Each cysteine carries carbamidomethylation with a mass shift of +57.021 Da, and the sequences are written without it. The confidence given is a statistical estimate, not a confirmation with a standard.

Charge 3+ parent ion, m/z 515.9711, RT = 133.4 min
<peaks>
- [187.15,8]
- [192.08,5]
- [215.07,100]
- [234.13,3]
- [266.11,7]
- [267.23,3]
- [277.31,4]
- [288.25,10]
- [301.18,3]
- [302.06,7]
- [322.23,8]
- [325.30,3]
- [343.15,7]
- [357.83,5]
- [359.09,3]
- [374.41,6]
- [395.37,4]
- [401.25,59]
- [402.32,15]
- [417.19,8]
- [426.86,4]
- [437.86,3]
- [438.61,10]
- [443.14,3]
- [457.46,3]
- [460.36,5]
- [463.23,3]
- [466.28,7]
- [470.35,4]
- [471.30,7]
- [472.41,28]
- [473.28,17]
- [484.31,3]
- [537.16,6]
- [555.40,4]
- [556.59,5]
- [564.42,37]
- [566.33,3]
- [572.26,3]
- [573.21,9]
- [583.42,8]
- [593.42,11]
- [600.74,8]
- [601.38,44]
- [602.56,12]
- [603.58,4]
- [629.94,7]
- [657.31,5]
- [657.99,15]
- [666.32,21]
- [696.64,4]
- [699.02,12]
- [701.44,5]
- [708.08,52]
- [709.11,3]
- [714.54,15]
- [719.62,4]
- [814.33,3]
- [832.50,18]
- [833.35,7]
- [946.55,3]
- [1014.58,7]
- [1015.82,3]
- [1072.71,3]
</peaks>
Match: DVQGATFLLSLLRL [firm]
Chemical formula: C71H120N18O20
Mass error: -0.7 ppm
Backbone bonds with an ion: 9 of 13
From protein: Isoleucine--tRNA ligase, cytoplasmic (irs1, O13651)
Matched peaks: 215.07 b2 | 401.25 y3 | 708.08 b13 2+ | 601.38 y5 | 564.42 b11-H2O 2+ | 666.32 y12 2+ | 832.50 b8 | 714.54 y6 | 402.32 y3 iso1 | 699.02 b13-H2O 2+ | 593.42 y11-H2O 2+ | 288.25 y2 | 573.21 b11 2+ | 583.42 y5-H2O | 187.15 a2 | 343.15 b3 | 471.30 b5 | 629.94 b12 2+ | 833.35 b8 iso1 | 301.18 y5 2+ | 572.26 b6

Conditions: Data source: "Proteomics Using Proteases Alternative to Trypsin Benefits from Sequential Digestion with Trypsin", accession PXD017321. Material from Schizosaccharomyces pombe OY26 was analysed. Instrument: LTQ Orbitrap Elite; fragmentation: CID. MS2 resolution: low (0.5 m/z tolerance).